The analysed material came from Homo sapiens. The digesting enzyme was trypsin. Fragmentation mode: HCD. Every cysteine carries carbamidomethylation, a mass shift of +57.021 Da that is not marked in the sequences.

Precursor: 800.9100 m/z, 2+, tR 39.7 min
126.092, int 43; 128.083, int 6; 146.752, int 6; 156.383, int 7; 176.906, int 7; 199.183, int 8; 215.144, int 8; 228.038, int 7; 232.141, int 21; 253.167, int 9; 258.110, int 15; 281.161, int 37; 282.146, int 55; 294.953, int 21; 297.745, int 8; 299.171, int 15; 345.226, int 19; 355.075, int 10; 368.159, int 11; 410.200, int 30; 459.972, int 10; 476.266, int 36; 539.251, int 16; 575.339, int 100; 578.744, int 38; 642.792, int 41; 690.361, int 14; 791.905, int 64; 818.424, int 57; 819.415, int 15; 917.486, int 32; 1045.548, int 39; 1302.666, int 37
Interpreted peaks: 232.141 -> y2, 345.226 -> y3, 476.266 -> y4, 575.339 -> y5, 690.361 -> y6, 818.424 -> y7, 917.486 -> y8, 1045.548 -> y9, 1302.666 -> y11, 299.171 -> b2, 281.161 -> b2-H2O, 282.146 -> b2-NH3, 410.200 -> b3-NH3, 539.251 -> b4-NH3, 791.905 -> p-H2O²⁺, 258.110 -> int. QE
Interpretation: [Acetyl]-QKQEQVQDVMLGR - 0.98
Mods: acetylation on the N-terminus | Elemental formula: C66H113N21O23S | Calculated monoisotopic mass: 1599.8039 Da | Intensity explained: 70%